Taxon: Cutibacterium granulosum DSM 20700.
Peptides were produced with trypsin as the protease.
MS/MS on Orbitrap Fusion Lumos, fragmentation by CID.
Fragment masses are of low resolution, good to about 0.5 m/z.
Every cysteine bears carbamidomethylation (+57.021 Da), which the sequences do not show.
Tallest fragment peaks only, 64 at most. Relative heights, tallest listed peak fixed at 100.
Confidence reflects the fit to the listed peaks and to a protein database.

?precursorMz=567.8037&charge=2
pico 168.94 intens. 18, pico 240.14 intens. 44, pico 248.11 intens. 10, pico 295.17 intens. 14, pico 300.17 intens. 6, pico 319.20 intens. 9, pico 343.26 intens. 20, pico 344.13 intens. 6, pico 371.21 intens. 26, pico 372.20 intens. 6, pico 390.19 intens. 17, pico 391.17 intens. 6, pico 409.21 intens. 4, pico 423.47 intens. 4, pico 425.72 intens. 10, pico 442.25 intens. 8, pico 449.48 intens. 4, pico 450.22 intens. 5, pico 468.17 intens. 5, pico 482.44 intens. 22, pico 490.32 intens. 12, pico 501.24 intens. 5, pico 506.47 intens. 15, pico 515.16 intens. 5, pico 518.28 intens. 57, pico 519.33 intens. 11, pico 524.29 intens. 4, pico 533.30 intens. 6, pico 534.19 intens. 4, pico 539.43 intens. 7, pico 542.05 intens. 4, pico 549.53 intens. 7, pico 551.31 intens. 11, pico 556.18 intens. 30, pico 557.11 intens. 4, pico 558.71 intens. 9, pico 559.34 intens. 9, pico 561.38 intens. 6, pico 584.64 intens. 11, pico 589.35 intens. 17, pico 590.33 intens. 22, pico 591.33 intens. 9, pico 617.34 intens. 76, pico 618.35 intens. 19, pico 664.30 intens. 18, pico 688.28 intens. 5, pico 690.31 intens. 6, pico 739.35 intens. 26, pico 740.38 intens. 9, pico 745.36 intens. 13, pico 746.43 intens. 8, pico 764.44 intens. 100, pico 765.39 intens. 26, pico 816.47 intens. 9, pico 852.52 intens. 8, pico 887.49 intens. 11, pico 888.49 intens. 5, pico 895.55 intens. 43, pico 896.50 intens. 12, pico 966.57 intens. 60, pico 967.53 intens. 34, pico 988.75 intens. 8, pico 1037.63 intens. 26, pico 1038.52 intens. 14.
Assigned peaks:
- y2 +TK, 248.11
- y3 +A, 319.20
- y4 +A, 390.19
- y5 +Q, 518.28
- y6 +V, 617.34
- y7 +F, 764.44
- y8 +M, 895.55
- y9 +A, 966.57
- y10 +A, 1037.63
- b3 +PAA, 240.14
- b4 +M, 371.21
- b7 +FVQ, 745.36
- b8 +A, 816.47
- b9 +A, 887.49
- a4, 343.26
- a6, 589.35
- p-H2O++, 558.71
- y4 isotope, 391.17
- y6 isotope, 618.35
- y7 isotope, 765.39
- b9 isotope, 888.49
- y8 isotope, 896.50
- y9 isotope, 967.53
- y10 isotope, 1038.52
Best match: PAAMFVQAATK
Match confidence: very high, 99%
Formula: C51H83N13O14S | Theoretical neutral mass: 1133.5903 Da | Error: +2.2 ppm | Backbone bonds with an ion: 9 of 10 | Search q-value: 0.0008 | Observed mass: 1133.593 Da | Order taken from the database: T10-K11